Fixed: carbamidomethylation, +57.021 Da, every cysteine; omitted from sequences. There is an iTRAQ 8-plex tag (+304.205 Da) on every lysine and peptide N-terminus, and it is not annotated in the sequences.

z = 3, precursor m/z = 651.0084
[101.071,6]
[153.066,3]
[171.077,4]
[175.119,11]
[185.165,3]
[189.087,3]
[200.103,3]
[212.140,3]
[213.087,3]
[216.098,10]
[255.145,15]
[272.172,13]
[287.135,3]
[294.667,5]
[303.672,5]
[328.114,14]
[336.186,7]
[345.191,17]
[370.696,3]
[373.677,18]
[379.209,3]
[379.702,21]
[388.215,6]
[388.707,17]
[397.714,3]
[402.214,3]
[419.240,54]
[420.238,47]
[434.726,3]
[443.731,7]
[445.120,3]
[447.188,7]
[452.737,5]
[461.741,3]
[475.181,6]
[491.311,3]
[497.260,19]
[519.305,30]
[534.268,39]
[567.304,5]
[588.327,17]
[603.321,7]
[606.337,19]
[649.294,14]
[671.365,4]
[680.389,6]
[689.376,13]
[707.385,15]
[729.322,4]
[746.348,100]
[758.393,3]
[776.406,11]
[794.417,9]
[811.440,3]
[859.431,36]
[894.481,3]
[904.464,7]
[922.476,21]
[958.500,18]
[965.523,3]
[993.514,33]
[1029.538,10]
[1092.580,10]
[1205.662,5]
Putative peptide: DVSTSQAVLPDDFPR
Conf.: very strong
Modifications: only the fixed ones
Elemental formula: C78[13C]7H135N22[15N]O29
Calculated mass: 1950.0001 Da
Mass error: +1.7 ppm
Share of listed intensity explained: 79%
Bond coverage: 14 of 14
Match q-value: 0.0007
Measured neutral mass: 1950.003 Da
Order taken from the database: none
Matched peaks:
mz,ion
101.071,imm(Q)
171.077,int ST-H2O
175.119,y1
189.087,int ST
200.103,int QA
213.087,int PD
216.098,int SQ
255.145,y2-NH3
272.172,y2
287.135,int SQA
328.114,int PDD
373.677,y6 2+
402.214,y3-NH3
419.240,y3
420.238,b1
475.181,int PDDF
491.311,a2
519.305,b2
534.268,y4
588.327,b3-H2O
606.337,b3
649.294,y5
689.376,b4-H2O
707.385,b4
729.322,y6-NH3
746.348,y6
776.406,b5-H2O
794.417,b5
859.431,y7
894.481,a6
904.464,b6-H2O
922.476,b6
958.500,y8
965.523,a7
993.514,b7
1029.538,y9
1092.580,b8
1205.662,b9

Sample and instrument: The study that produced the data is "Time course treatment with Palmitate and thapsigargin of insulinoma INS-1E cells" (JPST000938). The sample was sourced from Rattus rattus. Sample details: material: INS-1E insulinoma cells; strain: INS-1E. Protease used: trypsin. Precursors were fragmented using HCD; instrument: LTQ Orbitrap Velos.